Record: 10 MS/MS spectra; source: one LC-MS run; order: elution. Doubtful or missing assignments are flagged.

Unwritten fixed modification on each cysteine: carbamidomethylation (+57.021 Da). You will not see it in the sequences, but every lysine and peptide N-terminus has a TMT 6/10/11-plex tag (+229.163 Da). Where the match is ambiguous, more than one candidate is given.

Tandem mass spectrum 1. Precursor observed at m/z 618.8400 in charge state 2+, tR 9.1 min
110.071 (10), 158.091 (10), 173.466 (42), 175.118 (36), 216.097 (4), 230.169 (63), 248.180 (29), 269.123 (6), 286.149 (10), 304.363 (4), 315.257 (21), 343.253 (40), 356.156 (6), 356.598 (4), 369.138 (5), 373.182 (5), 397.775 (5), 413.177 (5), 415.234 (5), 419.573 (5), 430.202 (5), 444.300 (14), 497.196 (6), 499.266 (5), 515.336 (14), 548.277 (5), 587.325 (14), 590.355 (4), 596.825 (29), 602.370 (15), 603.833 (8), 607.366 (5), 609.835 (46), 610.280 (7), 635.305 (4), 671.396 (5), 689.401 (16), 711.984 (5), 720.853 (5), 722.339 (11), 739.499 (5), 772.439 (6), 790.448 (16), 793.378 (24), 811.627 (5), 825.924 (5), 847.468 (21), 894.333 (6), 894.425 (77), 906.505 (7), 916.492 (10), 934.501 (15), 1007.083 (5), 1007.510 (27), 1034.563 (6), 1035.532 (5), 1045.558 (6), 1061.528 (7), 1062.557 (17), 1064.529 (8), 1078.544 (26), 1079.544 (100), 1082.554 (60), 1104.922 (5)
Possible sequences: {"LTASSTGSQR": "very high, 99%"}
Modified residues: only the fixed ones | Species: Chaetomium thermophilum
Fragment ions: 158.091 (y1-NH3); 175.118 (y1); 216.097 (int(SQ)); 230.169 (intact tag); 286.149 (y2-NH3); 315.257 (a1); 343.253 (b1); 373.182 (y3-NH3); 430.202 (y4-NH3); 444.300 (b2); 515.336 (b3); 548.277 (y5); 602.370 (b4); 609.835 (prec-H2O^2); 635.305 (y6); 671.396 (b5-H2O); 689.401 (b5); 722.339 (y7); 772.439 (b6-H2O); 790.448 (b6); 793.378 (y8); 847.468 (b7); 894.425 (y9); 906.505 (a8); 916.492 (b8-H2O); 934.501 (b8); 1034.563 (a9); 1062.557 (b9)

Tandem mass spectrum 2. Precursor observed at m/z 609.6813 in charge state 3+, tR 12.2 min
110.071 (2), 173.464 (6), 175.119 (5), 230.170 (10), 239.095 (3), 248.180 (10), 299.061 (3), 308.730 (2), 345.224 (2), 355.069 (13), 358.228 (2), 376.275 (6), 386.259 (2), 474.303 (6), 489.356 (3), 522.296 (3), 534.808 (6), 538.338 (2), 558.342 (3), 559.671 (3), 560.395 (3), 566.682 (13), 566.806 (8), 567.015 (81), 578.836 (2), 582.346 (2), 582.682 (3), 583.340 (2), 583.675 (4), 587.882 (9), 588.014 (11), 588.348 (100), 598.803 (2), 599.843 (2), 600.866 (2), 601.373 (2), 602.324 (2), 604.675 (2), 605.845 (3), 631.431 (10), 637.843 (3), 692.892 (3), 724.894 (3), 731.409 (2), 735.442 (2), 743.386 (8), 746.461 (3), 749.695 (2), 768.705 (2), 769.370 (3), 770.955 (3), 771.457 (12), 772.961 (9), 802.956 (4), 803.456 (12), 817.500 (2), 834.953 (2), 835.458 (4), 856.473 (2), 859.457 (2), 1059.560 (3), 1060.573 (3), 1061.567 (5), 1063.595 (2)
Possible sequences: {"M(ox)KEM(ox)ADAALK": "high, 90%"}
Modified residues: oxidation on M1 and oxidation on M4 | Species: Chaetomium thermophilum
Fragment ions: 230.170 (intact tag); 376.275 (y1); 489.356 (y2); 560.395 (y3); 588.348 (prec-CH4SO^3); 598.803 (b6^2); 631.431 (y4); 746.461 (y5); 817.500 (y6)
Probably mixed in: QQAADLVSR, charge 2, m/z 608.85; its peaks: 175.119 (y1); 474.303 (y4); 743.386 (b5); 856.473 (b6); 859.457 (y8)

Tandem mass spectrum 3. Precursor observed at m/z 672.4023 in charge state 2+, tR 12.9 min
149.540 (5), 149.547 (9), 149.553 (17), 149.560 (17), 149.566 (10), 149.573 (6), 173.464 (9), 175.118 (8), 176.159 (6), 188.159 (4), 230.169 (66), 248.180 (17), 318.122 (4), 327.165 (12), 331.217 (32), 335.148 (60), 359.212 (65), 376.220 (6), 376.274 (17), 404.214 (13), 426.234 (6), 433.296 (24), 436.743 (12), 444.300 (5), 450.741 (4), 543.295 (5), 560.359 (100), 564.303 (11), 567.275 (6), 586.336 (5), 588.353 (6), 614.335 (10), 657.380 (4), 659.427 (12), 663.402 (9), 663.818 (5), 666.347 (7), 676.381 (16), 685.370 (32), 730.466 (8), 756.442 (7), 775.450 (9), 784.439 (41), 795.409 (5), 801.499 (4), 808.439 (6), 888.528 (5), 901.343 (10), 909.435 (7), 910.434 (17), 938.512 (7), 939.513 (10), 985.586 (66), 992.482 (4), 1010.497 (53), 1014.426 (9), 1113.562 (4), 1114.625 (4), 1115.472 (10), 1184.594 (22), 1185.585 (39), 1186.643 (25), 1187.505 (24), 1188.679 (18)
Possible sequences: {"EPSAAVPSK": "very high, 99%"}
Modified residues: only the fixed ones | Species: Chaetomium thermophilum
Fragment ions: 230.169 (intact tag); 327.165 (int(PSAA)); 331.217 (a1); 359.212 (b1); 376.274 (y1); 426.234 (int(PSAAV)); 543.295 (b3); 560.359 (y3); 586.336 (a4); 614.335 (b4); 659.427 (y4); 685.370 (b5); 730.466 (y5); 756.442 (a6); 784.439 (b6); 801.499 (y6); 888.528 (y7); 985.586 (y8)

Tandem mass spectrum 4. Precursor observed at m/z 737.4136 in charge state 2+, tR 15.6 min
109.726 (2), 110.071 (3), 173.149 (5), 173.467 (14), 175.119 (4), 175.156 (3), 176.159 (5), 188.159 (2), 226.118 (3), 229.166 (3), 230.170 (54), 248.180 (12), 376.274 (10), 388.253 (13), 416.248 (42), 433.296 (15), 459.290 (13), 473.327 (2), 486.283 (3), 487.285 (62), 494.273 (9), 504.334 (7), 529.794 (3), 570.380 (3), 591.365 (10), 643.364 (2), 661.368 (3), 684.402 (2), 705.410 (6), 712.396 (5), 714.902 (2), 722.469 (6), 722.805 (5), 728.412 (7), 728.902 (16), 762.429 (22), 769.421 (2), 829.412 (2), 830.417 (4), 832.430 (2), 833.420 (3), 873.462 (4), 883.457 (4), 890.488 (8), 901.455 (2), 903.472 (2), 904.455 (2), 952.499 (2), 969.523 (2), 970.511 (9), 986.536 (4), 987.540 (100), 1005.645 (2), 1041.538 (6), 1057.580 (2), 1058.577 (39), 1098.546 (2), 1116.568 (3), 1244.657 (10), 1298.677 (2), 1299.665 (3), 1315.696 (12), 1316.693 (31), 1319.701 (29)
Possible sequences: {"WAPQGNSAGK": "very high, 99%"}
Modified residues: only the fixed ones | Species: Chaetomium thermophilum
Fragment ions: 226.118 (int(PQ)); 230.170 (intact tag); 376.274 (y1); 388.253 (a1); 416.248 (b1); 433.296 (y2); 459.290 (a2); 487.285 (b2); 494.273 (y8^2); 504.334 (y3); 529.794 (y9^2); 591.365 (y4); 684.402 (a4); 705.410 (y5); 712.396 (b4); 728.412 (prec-H2O^2); 728.902 (prec-NH3^2); 762.429 (y6); 769.421 (b5); 873.462 (y7-NH3); 883.457 (b6); 890.488 (y7); 969.523 (y8-H2O); 987.540 (y8); 1041.538 (b8); 1058.577 (y9); 1098.546 (b9)

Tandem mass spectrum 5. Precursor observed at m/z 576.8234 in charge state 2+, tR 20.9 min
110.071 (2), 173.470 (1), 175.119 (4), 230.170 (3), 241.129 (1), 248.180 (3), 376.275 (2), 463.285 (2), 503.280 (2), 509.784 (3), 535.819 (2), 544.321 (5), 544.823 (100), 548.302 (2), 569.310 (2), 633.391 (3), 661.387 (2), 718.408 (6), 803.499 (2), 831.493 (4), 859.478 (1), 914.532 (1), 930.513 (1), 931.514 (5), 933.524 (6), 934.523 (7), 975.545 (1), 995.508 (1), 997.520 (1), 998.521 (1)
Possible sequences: {"GGFGIGLM(ox)R": "high, 90%"}
Modified residues: oxidation on M8 | Species: Chaetomium thermophilum
Fragment ions: 175.119 (y1); 230.170 (intact tag); 463.285 (a3); 544.823 (prec-CH4SO^2); 548.302 (b4); 633.391 (a5); 661.387 (b5); 718.408 (b6); 803.499 (a7); 831.493 (b7); 914.532 (b8-CH4SO)

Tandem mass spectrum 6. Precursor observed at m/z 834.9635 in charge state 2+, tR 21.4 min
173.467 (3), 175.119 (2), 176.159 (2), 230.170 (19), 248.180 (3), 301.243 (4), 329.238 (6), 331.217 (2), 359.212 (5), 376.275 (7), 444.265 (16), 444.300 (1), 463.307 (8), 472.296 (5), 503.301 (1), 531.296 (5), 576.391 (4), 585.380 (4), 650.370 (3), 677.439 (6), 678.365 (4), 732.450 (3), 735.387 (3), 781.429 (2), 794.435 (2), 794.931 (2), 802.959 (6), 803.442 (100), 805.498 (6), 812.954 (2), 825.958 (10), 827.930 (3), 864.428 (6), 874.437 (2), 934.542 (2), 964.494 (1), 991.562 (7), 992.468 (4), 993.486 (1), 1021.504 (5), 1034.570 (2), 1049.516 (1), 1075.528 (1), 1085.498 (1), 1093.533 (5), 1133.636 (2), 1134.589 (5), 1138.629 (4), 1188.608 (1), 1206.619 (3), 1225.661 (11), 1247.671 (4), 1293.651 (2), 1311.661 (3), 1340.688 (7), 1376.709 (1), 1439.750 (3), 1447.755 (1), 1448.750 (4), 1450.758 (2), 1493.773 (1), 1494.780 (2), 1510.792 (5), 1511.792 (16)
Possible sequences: {"VDSFGEQTLSK": "very high, 99%"}
Modified residues: only the fixed ones | Species: Chaetomium thermophilum
Fragment ions: 230.170 (intact tag); 301.243 (a1); 329.238 (b1); 376.275 (y1); 444.265 (b2); 463.307 (y2); 503.301 (a3); 531.296 (b3); 576.391 (y3); 650.370 (a4); 677.439 (y4); 678.365 (b4); 735.387 (b5); 805.498 (y5); 825.958 (prec-H2O^2); 864.428 (b6); 934.542 (y6); 991.562 (y7); 1075.528 (b8-H2O); 1093.533 (b8); 1138.629 (y8); 1188.608 (b9-H2O); 1206.619 (b9); 1225.661 (y9); 1293.651 (b10); 1340.688 (y10)

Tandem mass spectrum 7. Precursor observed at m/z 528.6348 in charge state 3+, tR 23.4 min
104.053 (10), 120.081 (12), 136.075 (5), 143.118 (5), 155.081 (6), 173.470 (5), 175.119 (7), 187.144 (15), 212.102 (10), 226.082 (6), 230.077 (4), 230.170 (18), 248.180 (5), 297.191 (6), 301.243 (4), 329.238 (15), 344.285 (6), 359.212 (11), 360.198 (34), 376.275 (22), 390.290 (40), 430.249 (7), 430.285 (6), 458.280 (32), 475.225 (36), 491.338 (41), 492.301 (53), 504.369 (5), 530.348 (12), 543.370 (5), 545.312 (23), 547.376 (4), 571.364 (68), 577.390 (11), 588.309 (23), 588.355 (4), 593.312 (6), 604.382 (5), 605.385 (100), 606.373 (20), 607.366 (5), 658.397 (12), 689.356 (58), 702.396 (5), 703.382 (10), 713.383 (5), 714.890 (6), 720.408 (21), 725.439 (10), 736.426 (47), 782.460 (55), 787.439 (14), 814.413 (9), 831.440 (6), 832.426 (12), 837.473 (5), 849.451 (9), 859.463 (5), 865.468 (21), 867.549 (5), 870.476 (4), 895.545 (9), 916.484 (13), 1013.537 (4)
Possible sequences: {"EVLPGGITIDGQR": "very high, 99%"}
Modified residues: only the fixed ones | Species: Chaetomium thermophilum
Fragment ions: 175.119 (y1); 212.102 (int(PGG)); 230.170 (intact tag); 359.212 (b1); 360.198 (y3); 430.285 (a2); 458.280 (b2); 475.225 (y4); 543.370 (a3); 571.364 (b3); 588.309 (y5); 689.356 (y6); 725.439 (b5); 782.460 (b6); 859.463 (y8); 867.549 (a7); 895.545 (b7); 916.484 (y9); 1013.537 (y10)

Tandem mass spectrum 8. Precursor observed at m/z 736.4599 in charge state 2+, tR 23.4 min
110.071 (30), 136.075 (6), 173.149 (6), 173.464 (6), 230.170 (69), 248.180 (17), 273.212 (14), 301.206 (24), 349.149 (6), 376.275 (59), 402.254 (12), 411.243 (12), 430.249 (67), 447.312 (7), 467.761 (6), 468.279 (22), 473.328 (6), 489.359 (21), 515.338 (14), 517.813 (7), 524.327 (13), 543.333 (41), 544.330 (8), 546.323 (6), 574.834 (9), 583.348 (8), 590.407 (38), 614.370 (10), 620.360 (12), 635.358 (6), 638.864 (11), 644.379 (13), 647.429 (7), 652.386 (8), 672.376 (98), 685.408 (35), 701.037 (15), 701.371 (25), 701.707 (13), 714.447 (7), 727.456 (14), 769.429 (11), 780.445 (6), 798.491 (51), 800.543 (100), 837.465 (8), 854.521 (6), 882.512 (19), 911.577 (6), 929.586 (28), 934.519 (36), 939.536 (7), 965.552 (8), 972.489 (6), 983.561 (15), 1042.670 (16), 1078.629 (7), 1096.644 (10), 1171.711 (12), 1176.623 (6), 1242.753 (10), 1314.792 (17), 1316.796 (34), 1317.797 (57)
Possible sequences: {"AEIEPITIK": "very high, 99%"}
Modified residues: only the fixed ones | Species: Chaetomium thermophilum
Fragment ions: 230.170 (intact tag); 273.212 (a1); 301.206 (b1); 376.275 (y1); 402.254 (a2); 430.249 (b2); 489.359 (y2); 515.338 (a3); 543.333 (b3); 590.407 (y3); 644.379 (a4); 672.376 (b4); 727.456 (prec-H2O^2); 769.429 (b5); 800.543 (y5); 854.521 (a6); 882.512 (b6); 911.577 (y6-H2O); 929.586 (y6); 965.552 (b7-H2O); 983.561 (b7); 1042.670 (y7); 1078.629 (b8-H2O); 1096.644 (b8); 1171.711 (y8)

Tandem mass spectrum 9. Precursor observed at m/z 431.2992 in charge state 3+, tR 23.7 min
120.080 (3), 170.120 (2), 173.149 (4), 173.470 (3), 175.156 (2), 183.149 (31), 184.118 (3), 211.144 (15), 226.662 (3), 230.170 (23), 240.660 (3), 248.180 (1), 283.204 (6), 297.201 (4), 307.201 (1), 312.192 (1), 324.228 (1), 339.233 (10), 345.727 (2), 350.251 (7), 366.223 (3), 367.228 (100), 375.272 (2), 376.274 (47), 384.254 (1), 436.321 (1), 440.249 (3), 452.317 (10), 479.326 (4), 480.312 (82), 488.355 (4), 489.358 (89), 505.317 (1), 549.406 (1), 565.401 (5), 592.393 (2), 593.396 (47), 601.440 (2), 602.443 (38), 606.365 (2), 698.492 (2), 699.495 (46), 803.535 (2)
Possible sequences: {"HILPLLK": "very high, 99%"}
Modified residues: only the fixed ones | Species: Chaetomium thermophilum
Fragment ions: 183.149 (int(LP-CO)); 184.118 (b1^2); 211.144 (int(LP)); 230.170 (intact tag); 240.660 (b2^2); 297.201 (b3^2); 324.228 (int(ILP)); 339.233 (a1); 345.727 (b4^2); 350.251 (y4^2); 367.228 (b1); 376.274 (y1); 452.317 (a2); 480.312 (b2); 489.358 (y2); 565.401 (a3); 593.396 (b3); 602.443 (y3); 699.495 (y4); 803.535 (b5)

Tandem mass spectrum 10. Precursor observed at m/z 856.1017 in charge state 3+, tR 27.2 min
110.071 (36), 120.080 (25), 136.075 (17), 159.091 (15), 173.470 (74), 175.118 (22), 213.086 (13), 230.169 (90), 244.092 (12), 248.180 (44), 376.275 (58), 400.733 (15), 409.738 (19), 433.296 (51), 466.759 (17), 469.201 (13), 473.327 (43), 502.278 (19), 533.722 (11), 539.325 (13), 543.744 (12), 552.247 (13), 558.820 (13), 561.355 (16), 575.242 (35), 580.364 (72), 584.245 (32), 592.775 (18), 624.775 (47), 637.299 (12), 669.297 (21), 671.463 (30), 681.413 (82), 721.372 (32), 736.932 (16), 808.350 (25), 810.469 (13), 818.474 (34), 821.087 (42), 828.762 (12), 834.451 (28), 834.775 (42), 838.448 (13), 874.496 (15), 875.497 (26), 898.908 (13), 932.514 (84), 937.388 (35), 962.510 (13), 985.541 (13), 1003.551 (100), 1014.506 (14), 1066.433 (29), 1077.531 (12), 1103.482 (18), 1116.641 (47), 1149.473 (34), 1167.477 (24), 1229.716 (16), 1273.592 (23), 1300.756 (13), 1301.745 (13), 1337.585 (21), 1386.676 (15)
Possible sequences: {"M(ox)AMNDEETVALIAGGHTFGK": "low, 55%", "MAM(ox)NDEETVALIAGGHTFGK": "low, 40%"}
Species: Chaetomium thermophilum
Fragment ions under the best match: 110.071 (immonium H); 120.080 (immonium F); 230.169 (intact tag); 376.275 (y1); 400.733 (y5-H2O^2); 409.738 (y5^2); 433.296 (y2); 466.759 (y7^2); 502.278 (y8^2); 558.820 (y9^2); 580.364 (y3); 681.413 (y4); 808.350 (b5); 818.474 (y5); 834.775 (prec-CH4SO^3); 875.497 (y6); 932.514 (y7); 937.388 (b6); 985.541 (y8-H2O); 1003.551 (y8); 1066.433 (b7); 1103.482 (b8-CH4SO); 1116.641 (y9); 1149.473 (b8-H2O); 1167.477 (b8); 1229.716 (y10); 1273.592 (b10-CH4SO); 1300.756 (y11); 1337.585 (b10); 1386.676 (b11-CH4SO)

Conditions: Organism(s): Thermochaetoides thermophila. Proteolysis: trypsin. Mass spectrometer Q Exactive Plus, fragmentation HCD.